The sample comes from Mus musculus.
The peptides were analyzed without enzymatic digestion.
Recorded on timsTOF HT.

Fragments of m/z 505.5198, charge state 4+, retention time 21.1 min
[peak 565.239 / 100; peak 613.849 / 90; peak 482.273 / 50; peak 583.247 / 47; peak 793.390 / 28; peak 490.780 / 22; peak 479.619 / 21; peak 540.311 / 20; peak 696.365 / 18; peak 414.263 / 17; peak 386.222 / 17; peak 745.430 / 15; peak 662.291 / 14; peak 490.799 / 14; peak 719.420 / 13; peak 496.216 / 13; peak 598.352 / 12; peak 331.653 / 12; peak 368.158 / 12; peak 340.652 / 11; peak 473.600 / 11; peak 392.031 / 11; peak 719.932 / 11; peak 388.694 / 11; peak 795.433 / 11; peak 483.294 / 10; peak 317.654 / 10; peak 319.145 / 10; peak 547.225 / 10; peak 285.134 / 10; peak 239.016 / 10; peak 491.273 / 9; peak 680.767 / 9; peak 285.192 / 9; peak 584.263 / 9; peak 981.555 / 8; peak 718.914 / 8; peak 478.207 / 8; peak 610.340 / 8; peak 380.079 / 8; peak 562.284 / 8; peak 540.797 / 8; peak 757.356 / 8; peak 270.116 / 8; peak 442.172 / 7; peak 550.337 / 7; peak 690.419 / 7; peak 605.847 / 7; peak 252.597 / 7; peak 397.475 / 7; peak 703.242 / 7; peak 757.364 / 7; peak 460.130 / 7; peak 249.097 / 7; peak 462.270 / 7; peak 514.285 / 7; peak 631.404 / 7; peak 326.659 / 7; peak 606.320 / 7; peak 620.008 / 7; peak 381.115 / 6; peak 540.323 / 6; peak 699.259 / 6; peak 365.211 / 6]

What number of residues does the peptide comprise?
The peptide has 18 residues.

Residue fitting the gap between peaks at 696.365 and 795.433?
Peak-to-peak difference 99.068; matches valine (V), residue mass 99.068.

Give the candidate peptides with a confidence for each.
1. EHTQSPIFVGKVVDPTHK (confident)

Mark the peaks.
b2-H2O	249.097
internal VGK	285.192
b6-H2O(2+)	331.653
b6(2+)	340.652
b3	368.158
y8(2+)	462.270
b4-H2O	478.207
y13(3+)	479.619
y4	482.273
y9(2+)	490.780
b4	496.216
y10(2+)	540.311
b5-H2O	565.239
b5	583.247
y11(2+)	613.849
b6-H2O	662.291
y6	696.365
y13(2+)	718.914
y13(2+) iso1	719.420
b7	793.390
y7	795.433